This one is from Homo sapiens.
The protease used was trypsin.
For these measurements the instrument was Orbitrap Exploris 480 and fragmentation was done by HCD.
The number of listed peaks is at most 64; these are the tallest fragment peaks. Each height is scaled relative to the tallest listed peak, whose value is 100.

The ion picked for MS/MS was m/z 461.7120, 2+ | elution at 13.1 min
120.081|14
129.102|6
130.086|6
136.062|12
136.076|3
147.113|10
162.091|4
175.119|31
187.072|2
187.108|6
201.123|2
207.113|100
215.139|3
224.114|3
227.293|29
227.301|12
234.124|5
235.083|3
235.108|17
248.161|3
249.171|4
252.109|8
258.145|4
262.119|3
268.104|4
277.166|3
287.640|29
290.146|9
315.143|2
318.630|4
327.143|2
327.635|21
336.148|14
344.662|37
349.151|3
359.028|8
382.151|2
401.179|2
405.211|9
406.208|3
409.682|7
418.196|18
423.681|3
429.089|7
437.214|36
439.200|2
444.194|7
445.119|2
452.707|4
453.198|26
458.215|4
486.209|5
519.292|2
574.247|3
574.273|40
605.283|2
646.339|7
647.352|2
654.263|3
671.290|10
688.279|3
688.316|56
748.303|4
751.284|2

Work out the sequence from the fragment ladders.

Precursor at m/z 461.7120 and 2+, hence neutral mass 921.409 Da.

y series | from C-terminus | start H2O + H+ (19.018):
y1 175.119: +156.101 = R
y2 290.146: +115.027 = D
y3 437.214: +147.068 = F
y4 574.273: +137.059 = H
y5 688.316: +114.043 = N
From the last y ion to the intact peptide (MH+): 234.10 = a gap that may be A + Y, or F + S, or H + P (this step gives no order)

The b series goes from the N-terminus, and its starting value is a proton (1.007):
b2 235.108: +234.101 = a gap that may be A + Y, or F + S, or H + P (this step gives no order)
b3 349.151: +114.043 = N
b4 486.209: +137.058 = H
b6 748.303: +262.094 = a gap that may be D + F, or M + M (this step gives no order)
Remainder from the last b ion to MH+ minus water: 156.10 = R

These singly charged ions give only part of the sequence: [234.101 Da]NHFDR.

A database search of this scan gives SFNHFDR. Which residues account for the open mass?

234.101: SF, 234.100 by calculation
Total: 921.409 Da calculated, 921.409 Da from the precursor.

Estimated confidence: 99%
Assigned peaks: 175.12 -> y1; 290.15 -> y2; 437.21 -> y3; 574.27 -> y4; 287.64 -> y4²⁺; 688.32 -> y5; 344.66 -> y5²⁺; 418.20 -> y6²⁺; 235.11 -> b2; 349.15 -> b3; 486.21 -> b4; 748.30 -> b6; 671.29 -> y5-NH3; 336.15 -> y5-NH3²⁺; 409.68 -> y6-NH3²⁺; 207.11 -> a2; 458.22 -> a4; 452.71 -> prec-H2O²⁺; 453.20 -> prec-NH3²⁺; 224.11 -> int. NH-CO; 234.12 -> int. FN-CO; 252.11 -> int. NH; 262.12 -> int. FN; 120.08 -> immonium F